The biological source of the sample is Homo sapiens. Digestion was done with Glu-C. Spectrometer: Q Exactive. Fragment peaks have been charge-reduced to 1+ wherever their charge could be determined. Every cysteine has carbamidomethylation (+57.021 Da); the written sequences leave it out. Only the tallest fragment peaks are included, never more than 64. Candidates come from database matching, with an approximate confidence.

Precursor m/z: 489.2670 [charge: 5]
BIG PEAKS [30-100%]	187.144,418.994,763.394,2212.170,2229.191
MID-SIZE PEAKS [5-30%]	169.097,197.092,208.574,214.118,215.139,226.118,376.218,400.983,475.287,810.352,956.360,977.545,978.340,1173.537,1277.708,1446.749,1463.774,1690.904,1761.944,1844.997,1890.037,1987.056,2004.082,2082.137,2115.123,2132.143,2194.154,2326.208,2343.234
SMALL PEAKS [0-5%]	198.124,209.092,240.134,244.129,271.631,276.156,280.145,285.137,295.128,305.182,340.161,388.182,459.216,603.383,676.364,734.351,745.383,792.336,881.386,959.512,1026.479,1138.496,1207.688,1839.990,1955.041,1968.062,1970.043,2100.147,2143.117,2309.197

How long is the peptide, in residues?
The peptide is 21 residues long.

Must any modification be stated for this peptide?
No, none to report.

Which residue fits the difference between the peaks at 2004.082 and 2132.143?
That is a gap of 128.061, so it matches glutamine (Q) (residue mass 128.059).

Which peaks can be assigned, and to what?
| m/z | ion |
|---|---|
| 276.156 | y2+ +KE |
| 475.287 | y4+ +KA |
| 603.383 | y5+ +K |
| 1463.774 | y12+ |
| 1690.904 | y14+ +AR |
| 1761.944 | y15+ +A |
| 1890.037 | y16+ +K |
| 2004.082 | y17+ +N |
| 2132.143 | y18+ +Q |
| 2229.191 | y19+ +P |
| 2343.234 | y20+ +N |
| 214.118 | b2+ +VN |
| 1446.749 | y12-NH3+ |
| 1987.056 | y17-NH3+ |
| 2115.123 | y18-NH3+ |
| 2212.170 | y19-NH3+ |
| 2326.208 | y20-NH3+ |
| 197.092 | b2-NH3+ |
| 198.124 | int. PQ-CO |
| 226.118 | int. PQ |
| 340.161 | int. NPQ |

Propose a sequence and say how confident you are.
VNPQNKAARLQISMCQKKAKE - 0.99

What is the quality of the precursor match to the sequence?
Since the calculated m/z is 489.2672, the error works out to -0.4 ppm.

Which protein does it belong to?
Peptidyl-prolyl cis-trans isomerase FKBP5 (FKBP5, Q13451), residues 380 to 400.

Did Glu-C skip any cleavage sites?
No missed cleavages.